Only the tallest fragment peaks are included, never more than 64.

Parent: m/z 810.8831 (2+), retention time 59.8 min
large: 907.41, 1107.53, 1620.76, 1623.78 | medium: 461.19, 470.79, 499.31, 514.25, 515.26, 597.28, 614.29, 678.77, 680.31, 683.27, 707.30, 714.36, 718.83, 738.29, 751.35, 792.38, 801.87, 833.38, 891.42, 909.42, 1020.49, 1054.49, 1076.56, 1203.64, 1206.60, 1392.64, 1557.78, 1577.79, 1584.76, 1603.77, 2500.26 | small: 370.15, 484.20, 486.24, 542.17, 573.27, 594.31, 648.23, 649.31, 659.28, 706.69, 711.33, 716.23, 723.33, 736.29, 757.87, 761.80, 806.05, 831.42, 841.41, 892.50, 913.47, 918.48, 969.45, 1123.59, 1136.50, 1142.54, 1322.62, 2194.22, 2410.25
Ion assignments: y6 (723.33), y8 (907.41), y9 (1020.49), y10 (1107.53), y11 (1206.60), b5 (514.25), b7 (714.36)
Top hit: VEADVSLPSM[Dioxidation]QGDLK
Posterior probability: 0.35
Neutral mass: 1619.752 Da

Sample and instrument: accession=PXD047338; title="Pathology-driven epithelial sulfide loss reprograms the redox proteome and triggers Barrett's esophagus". Sampled organism(s): Homo sapiens. Recorded for this sample: material: esophageal biopsy. The digesting enzyme was trypsin. The measurements were made on timsTOF Pro 2.